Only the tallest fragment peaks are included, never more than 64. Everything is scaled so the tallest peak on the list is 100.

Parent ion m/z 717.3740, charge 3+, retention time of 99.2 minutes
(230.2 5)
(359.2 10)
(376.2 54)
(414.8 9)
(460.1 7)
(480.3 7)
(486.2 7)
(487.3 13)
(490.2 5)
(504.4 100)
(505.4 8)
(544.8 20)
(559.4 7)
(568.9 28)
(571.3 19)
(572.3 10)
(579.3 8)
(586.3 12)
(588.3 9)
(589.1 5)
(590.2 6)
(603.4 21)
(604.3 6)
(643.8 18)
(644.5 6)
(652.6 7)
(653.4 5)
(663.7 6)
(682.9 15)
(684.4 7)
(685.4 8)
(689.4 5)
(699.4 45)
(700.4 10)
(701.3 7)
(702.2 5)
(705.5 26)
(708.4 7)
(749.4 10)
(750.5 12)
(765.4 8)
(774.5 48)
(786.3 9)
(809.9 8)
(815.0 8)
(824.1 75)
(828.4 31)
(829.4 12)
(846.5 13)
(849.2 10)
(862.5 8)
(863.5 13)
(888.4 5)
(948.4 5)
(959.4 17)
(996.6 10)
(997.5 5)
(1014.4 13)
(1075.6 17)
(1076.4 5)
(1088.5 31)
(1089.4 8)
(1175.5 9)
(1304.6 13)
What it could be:
#1 (tmt)-GDALIEMESEQDVQK(tmt) (secure, 99%)
Modified residues: a TMT 6/10/11-plex tag on the N-terminus and a TMT 6/10/11-plex tag on K15; Elemental formula: C85[13C]8H154N20[15N]2O33S; Precursor error: +1.1 ppm; Bond coverage: 10 of 14; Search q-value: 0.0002; Species: Homo sapiens
Interpreted peaks:
* 376.2 = y(1)
* 504.4 = y(2)
* 603.4 = y(3)
* 846.5 = y(5)
* 586.3 = b(4)
* 699.4 = b(5)
* 828.4 = b(6)
* 959.4 = b(7)
* 480.3 = b(7)^2
* 1088.5 = b(8)
* 544.8 = b(8)^2
* 1175.5 = b(9)
* 588.3 = b(9)^2
* 1304.6 = b(10)
* 774.5 = b(12)^2
* 824.1 = b(13)^2
* 888.4 = b(14)^2
* 359.2 = y(1)-17
* 486.2 = y(2)-18
* 487.3 = y(2)-17
* 579.3 = b(9)-18^2
* 643.8 = b(10)-18^2
* 765.4 = b(12)-18^2
* 815.0 = b(13)-18^2
* 414.8 = b(6)^2 or y(5)-18^2
* 505.4 = y(2) iso1
* 604.3 = y(3) iso1
* 1089.4 = b(8) iso1

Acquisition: Organism: Homo sapiens. Sample details: run type: fraction series; strain: Jurkat; material: cells; health: T-cell acute lymphoblastic leukemia cell line; time: 4 hours; tmt channels: vehicle (DMSO) x3, ALV1 1 µM, ALV2 1 µM; fraction: 4. The proteins were cleaved with trypsin. The instrument was Orbitrap Fusion Lumos, and the fragmentation method was CID. The fragment scans are low resolution (about ±0.5 m/z).